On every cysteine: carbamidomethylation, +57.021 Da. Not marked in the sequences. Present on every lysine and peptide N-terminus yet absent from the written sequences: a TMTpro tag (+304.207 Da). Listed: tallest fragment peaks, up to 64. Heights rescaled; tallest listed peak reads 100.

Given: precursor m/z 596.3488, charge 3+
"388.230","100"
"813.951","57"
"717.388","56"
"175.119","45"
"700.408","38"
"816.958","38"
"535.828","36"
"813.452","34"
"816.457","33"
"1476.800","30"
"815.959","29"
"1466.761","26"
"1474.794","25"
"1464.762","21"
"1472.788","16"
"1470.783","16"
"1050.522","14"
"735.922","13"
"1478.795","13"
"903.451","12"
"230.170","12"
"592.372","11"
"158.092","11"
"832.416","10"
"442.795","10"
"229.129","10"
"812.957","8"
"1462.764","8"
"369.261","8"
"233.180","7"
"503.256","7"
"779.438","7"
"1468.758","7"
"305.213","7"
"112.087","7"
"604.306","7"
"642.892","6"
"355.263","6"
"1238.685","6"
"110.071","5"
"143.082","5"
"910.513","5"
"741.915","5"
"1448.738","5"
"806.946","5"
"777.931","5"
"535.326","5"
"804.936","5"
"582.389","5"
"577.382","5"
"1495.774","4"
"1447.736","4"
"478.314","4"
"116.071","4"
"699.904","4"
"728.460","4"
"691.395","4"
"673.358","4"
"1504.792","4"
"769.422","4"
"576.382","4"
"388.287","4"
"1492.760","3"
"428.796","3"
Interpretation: KFADLTDAAAR, secure, 99%
Modifications: only the fixed ones | Monoisotopic mass: 1786.0234 Da | Explained intensity: 46% | Cleavages seen: 9 of 10 | Protein match: Glial fibrillary acidic protein (GFAP, P14136) | Position in protein: 260-270 | Neutral mass: 1786.025 Da | Peptide ends: one end was not made by the enzyme | Order not fixed by the main ion series: none
Fragment annotation:
112.087: imm R-NH3
143.082: int. AA
158.092: y1-NH3
175.119: y1
229.129: y2-NH3
305.213: whole tag
369.261: b1++
388.230: y4
442.795: b2++
478.314: b3++
503.256: y5
535.828: b4++
592.372: b5++
604.306: y6
642.892: b6++
691.395: b7-H2O++
700.408: b7++
717.388: y7
735.922: b8++
832.416: y8
903.451: y9
1050.522: y10

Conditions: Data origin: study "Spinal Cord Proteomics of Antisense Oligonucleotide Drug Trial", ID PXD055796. The sample was taken from Homo sapiens. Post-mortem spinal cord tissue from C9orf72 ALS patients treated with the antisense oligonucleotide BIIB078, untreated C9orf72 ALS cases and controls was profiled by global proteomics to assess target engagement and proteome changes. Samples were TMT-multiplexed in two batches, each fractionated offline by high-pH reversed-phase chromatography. Conditions of this sample: run type: fraction series; material: spinal cord tissue; extract: high-pH reversed-phase peptide fraction; fraction: 05. The peptides come from proteins digested with trypsin. MS2 spectra: HCD, acquired on Orbitrap Astral.